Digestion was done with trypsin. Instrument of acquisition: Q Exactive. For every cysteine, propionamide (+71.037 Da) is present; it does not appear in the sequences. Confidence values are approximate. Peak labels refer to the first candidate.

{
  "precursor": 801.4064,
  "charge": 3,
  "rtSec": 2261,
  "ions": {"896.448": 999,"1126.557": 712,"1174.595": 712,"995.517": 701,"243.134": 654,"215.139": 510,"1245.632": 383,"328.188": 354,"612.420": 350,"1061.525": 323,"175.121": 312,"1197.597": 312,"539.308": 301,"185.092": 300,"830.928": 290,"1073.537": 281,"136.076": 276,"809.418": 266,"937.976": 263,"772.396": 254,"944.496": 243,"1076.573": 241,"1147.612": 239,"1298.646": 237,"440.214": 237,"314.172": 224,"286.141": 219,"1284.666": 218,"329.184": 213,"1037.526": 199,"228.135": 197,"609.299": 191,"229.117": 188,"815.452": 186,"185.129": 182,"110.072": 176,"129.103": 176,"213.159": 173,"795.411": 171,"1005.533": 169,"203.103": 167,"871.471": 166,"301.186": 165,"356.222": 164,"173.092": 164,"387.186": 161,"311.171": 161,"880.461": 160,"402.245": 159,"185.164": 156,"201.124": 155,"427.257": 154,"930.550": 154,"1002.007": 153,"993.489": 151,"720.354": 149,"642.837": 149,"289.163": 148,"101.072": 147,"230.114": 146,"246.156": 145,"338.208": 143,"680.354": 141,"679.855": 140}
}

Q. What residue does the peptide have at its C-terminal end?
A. That is arginine (R).

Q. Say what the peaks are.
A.
y1 +R	175.121
y5	612.420
y8 +YDD	1005.533
y9 +A	1076.573
y10 +A	1147.612
y11 +H	1284.666
y11(2+)	642.837
y14(2+) +AAY	795.411
y15(2+) +A	830.928
y16(2+) +V	880.461
y17(2+) +D	937.976
y18(2+) +Q	1002.007
y19(2+) +A	1037.526
b3 +AGV	228.135
b4 +T	329.184
y18-17(2+)	993.489
b4-18	311.171
a2	101.072
a4	301.186
internal DVA	286.141
H immonium	110.072
Y immonium	136.076

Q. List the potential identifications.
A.
- AGVTAQDVAAAYHAAYDDKPLVR, 99%